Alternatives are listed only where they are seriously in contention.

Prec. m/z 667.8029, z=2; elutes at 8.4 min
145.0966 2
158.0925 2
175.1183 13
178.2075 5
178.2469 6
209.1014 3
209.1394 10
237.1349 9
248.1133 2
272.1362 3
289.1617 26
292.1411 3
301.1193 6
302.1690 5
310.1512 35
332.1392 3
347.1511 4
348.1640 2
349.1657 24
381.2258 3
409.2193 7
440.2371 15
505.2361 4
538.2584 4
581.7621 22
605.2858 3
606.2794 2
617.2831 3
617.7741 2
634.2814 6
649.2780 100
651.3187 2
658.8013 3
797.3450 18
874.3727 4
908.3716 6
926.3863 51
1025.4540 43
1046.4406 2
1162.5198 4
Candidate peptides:
1) TAHVEYETDNR (99%)
Elemental formula: C55H83N17O22; Calculated monoisotopic mass: 1333.5899 Da; Precursor mass error: +1.0 ppm; Intensity explained: 60%; Observed mass: 1333.591 Da; Specificity: one end was not made by the enzyme; Order not fixed by the main ion series: T8-D9
Peak identities:
mz,ion
926.39,y7
1025.45,y8
310.15,b3
289.16,y2
581.76,y9 2+
797.35,y6
175.12,y1
209.14,int. HV-CO
237.13,int. HV
409.22,b4
908.37,y7-H2O
634.28,y5
1162.52,y9
505.24,y4
538.26,b5
381.23,a4
272.14,y2-NH3
292.14,b3-H2O
617.28,y10 2+
209.10,int. AH
658.80,prec-H2O 2+
1046.44,b9
145.10,a2
158.09,y1-NH3

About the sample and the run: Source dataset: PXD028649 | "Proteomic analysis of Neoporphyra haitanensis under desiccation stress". Taxon: Pyropia haitanensis. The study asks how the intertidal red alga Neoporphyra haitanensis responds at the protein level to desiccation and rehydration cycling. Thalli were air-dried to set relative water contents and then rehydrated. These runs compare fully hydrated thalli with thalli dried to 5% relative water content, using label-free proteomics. Proteins were digested with trypsin. Setup: Orbitrap Fusion Lumos, HCD.